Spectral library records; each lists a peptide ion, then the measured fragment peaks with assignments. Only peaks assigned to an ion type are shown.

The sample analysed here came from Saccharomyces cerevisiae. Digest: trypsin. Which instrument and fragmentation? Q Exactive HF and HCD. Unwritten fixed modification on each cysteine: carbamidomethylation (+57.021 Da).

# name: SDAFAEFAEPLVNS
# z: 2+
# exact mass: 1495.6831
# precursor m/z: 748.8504
120.081; 54% <imm. F>
183.149; 32% <internal PL-28>
185.056; 13% <b2-18>
191.118; 12% <internal AF-28>
201.087; 21% <internal AE>
202.082; 38% <y2-18>
203.066; 100% <b2>
211.144; 53% <internal PL>
214.119; 25% <internal VN>
219.113; 27% <internal AF>
220.093; 79% <y2>
227.102; 11% <internal EP>
274.103; 65% <b3>
290.150; 11% <internal AFA>
301.152; 12% <y3-18>
302.133; 16% <y3-17>
310.212; 40% <internal PLV>
319.161; 20% <y3>
334.140; 10% <internal DAF>
348.156; 31% <internal FAE>
393.175; 15% <a4>
403.158; 15% <b4-18>
419.192; 15% <internal AFAE>
421.174; 19% <b4>
424.257; 25% <internal PLVN>
474.194; 18% <b5-18>
492.208; 21% <b5>
511.290; 17% <y5-18>
512.274; 32% <y5-17>
529.299; 80% <y5>
603.239; 18% <b6-18>
621.250; 30% <b6>
768.319; 19% <b7>
821.340; 18% <b8-18>
839.358; 18% <b8>
950.392; 9% <b9-18>
968.399; 26% <b9>
How sure: 0.99

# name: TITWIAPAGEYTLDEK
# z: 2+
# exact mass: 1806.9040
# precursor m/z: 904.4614
129.102; 20% <y1-18>
130.087; 7% <y1-17>
136.076; 14% <imm. Y>
147.113; 9% <y1>
159.092; 34% <imm. W>
187.144; 29% <a2>
197.129; 6% <b2-18>
215.139; 28% <b2>
258.110; 6% <internal AGE>
260.139; 13% <internal TW-28>
272.177; 17% <internal WI-28>
288.134; 38% <internal TW>
298.176; 18% <b3-18>
300.170; 10% <internal WI>
316.187; 21% <b3>
355.160; 12% <internal PAGE>
383.211; 6% <internal ITW-18>
401.219; 16% <internal ITW>
474.272; 5% <a4>
484.257; 37% <b4-18>
502.268; 12% <b4>
504.269; 7% <y4>
561.772; 7% <y10(2+)>
605.315; 13% <y5>
668.382; 7% <b6-18>
768.378; 12% <y6>
954.438; 13% <y8>
1025.485; 8% <y9>
1104.520; 9% <y10-18>
1122.533; 100% <y10>
1175.557; 6% <y11-18>
1193.570; 68% <y11>
1306.654; 25% <y12>
1492.729; 6% <y13>
How sure: 0.99

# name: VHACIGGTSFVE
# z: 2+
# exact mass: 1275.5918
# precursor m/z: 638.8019
110.072; 22% <imm. H>
120.081; 100% <imm. F>
148.061; 28% <y1>
216.098; 13% <internal GGT>
247.128; 23% <y2>
433.203; 12% <b9-18(2+)>
468.199; 10% <b4>
581.289; 18% <b5>
695.327; 11% <b7>
796.375; 13% <b8>
865.400; 47% <b9-18>
883.409; 24% <b9>
1002.483; 11% <a10>
1012.469; 27% <b10-18>
1030.482; 27% <b10>
How sure: 0.99

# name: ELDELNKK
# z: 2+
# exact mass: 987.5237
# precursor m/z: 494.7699
129.103; 100% <y1-18>
130.087; 27% <y1-17>
147.113; 40% <y1>
215.139; 87% <a2>
225.123; 26% <b2-18>
245.077; 34% <internal DE>
275.207; 17% <y2>
307.186; 17% <y5-18(2+)>
340.151; 26% <b3-18>
358.161; 10% <b3>
372.229; 14% <y3-17>
373.708; 20% <y6(2+)>
389.253; 27% <y3>
430.246; 13% <y7(2+)>
469.192; 10% <b4-18>
485.764; 74% <prec-18(2+)>
502.337; 34% <y4>
613.375; 13% <y5-18>
631.378; 34% <y5>
729.379; 15% <y6-17>
746.405; 89% <y6>
859.472; 11% <y7>
How sure: 0.99

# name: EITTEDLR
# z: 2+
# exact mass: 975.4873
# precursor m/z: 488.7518
175.120; 33% <y1>
215.139; 90% <a2>
225.121; 14% <b2-18>
288.203; 98% <y2>
326.172; 12% <b3-18>
403.230; 23% <y3>
532.270; 33% <y4>
633.321; 49% <y5>
734.363; 100% <y6>
How sure: 0.99

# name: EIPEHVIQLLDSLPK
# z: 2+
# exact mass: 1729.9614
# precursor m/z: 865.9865
110.072; 17% <imm. H>
129.102; 21% <y1-18>
147.113; 14% <y1>
173.129; 11% <internal SL-28>
183.150; 8% <internal IP-28>
199.108; 7% <internal PE-28>
201.124; 10% <internal SL>
211.144; 6% <internal IP>
215.139; 30% <a2>
226.154; 17% <y2-18>
227.102; 10% <internal PE>
237.135; 6% <internal HV>
243.134; 10% <b2>
244.166; 100% <y2>
364.161; 20% <internal PEH>
444.282; 19% <y4>
463.231; 22% <internal PEHV>
559.306; 12% <y5>
576.316; 14% <internal PEHVI>
588.276; 8% <b5-18>
606.284; 7% <b5>
631.878; 38% <y11(2+)>
672.396; 9% <y6>
677.367; 6% <a6>
687.346; 8% <b6-18>
704.369; 10% <internal PEHVIQ>
705.357; 14% <b6>
735.918; 6% <y13-18(2+)>
744.925; 89% <y13(2+)>
785.482; 9% <y7>
800.434; 10% <b7-18>
801.463; 7% <y14(2+)>
818.448; 8% <b7>
856.984; 22% <prec-18(2+)>
913.537; 19% <y8>
928.490; 10% <b8-18>
946.497; 8% <b8>
1026.621; 50% <y9>
1041.576; 6% <b9-18>
1059.582; 9% <b9>
1125.690; 27% <y10>
1262.746; 14% <y11>
1287.701; 8% <b11>
1356.711; 11% <b12-18>
1374.721; 6% <b12>
1469.802; 9% <b13-18>
1488.846; 17% <y13>
How sure: 0.99